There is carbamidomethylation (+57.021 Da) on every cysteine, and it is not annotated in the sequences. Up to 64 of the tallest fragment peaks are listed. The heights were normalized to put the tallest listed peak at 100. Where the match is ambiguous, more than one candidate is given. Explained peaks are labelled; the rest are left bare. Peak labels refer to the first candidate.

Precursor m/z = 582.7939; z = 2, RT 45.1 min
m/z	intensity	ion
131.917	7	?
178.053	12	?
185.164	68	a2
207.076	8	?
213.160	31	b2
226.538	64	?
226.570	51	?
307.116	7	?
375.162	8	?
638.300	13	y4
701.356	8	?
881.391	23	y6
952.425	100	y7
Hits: {"LVANENYWR": "85%"}
Mods: none; Calculated monoisotopic mass: 1163.5724 Da; Precursor error: +0.8 ppm; Share of listed intensity explained: 59%; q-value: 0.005; Neutral mass: 1163.573 Da; Specificity: one end was not made by the enzyme; Order taken from the database: L1-V2, N4-E5, N6-R9

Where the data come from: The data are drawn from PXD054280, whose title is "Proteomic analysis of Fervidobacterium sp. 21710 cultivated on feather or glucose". The study asks which enzymes the thermophilic anaerobic bacterium Fervidobacterium sp. 21710 uses to degrade chicken feather keratin. Cells were grown with feather or glucose as sole carbon source, and both the cellular proteome and the exoproteome were analysed by label-free shotgun proteomics and compared between feather and glucose cultures. Proteins extracted by bead-beating, short SDS-PAGE migration, single band excised, cysteines alkylated, trypsin digestion; peptides analysed on Orbitrap Exploris 480 in data-dependent mode; spectral counting. Sample details: organism: Fervidobacterium sp; strain: DSM 21710; genome: CP126500. Enzymatic digestion was performed using trypsin. These spectra were measured on Orbitrap Exploris 480.